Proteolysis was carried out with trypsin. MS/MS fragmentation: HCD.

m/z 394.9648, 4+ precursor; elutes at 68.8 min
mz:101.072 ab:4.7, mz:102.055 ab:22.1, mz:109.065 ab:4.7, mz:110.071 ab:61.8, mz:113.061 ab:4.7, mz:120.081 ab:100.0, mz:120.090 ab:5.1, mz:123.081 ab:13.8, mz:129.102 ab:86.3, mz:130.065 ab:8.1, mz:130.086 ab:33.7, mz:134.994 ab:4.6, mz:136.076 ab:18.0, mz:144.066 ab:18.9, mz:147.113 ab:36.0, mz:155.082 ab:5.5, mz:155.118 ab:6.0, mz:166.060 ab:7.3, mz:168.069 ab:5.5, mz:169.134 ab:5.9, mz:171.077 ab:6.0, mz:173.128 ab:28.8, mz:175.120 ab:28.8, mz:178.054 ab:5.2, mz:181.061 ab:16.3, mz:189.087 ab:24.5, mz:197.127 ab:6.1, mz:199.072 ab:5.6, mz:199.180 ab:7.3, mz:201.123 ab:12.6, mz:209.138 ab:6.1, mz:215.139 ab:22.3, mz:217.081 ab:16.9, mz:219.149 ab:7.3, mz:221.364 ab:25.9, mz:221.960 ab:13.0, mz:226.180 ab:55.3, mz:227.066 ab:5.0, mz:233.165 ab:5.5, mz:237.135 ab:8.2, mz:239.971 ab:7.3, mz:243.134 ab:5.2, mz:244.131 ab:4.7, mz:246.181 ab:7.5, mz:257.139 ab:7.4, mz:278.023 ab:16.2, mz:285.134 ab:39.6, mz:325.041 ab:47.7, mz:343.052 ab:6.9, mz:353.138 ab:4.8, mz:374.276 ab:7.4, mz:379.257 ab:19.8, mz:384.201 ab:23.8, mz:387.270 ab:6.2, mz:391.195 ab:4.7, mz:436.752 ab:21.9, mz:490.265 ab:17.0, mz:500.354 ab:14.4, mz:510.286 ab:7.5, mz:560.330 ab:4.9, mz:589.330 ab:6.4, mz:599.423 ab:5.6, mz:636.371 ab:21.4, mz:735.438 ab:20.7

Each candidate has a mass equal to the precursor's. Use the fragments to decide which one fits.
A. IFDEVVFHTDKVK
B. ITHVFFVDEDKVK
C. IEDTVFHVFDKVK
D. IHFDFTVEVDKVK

Pick C, IEDTVFHVFDKVK. A count of matched b and y ions gives 3 for A, 5 for B, 8 for C and 3 for D.

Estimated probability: 0.99
Labelled peaks: 102.055 immonium E, 110.071 immonium H, 120.081 immonium F, 129.102 y1-H2O, 130.086 y1-NH3, 147.113 y1, 215.139 a2, 243.134 b2, 246.181 y2, 374.276 y3, 384.201 int. VFH, 391.195 int. FDK, 436.752 y7++, 490.265 int. VFDK, 510.286 y8++, 636.371 y5, 735.438 y6